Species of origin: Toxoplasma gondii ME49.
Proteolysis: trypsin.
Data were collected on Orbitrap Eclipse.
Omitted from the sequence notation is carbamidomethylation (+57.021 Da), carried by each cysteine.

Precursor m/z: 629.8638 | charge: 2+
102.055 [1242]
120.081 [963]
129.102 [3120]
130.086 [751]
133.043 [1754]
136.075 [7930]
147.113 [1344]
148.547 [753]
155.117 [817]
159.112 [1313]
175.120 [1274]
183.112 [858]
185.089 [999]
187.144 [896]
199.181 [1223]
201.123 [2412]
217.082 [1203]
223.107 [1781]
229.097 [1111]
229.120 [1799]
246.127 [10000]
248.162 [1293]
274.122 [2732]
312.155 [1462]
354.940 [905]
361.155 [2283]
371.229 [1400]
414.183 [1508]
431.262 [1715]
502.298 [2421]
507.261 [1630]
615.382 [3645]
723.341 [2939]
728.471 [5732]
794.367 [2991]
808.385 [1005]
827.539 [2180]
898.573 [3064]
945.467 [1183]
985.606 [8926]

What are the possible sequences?
#1 CLSAVILAGNIK: 0.99

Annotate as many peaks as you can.
147.113 = y1 | 431.262 = y4 | 502.298 = y5 | 615.382 = y6 | 728.471 = y7 | 827.539 = y8 | 898.573 = y9 | 985.606 = y10 | 274.122 = b2 | 361.155 = b3 | 129.102 = y1-H2O | 130.086 = y1-NH3 | 414.183 = b4-H2O | 133.043 = a1 | 246.127 = a2 | 183.112 = internal LS-H2O | 201.123 = internal LS | 371.229 = internal LSAV

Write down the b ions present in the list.
b2 and b3.

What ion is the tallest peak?
At m/z 246.127 the ion is a2, which denotes the first 2 residues (CL), charge 1+, minus CO.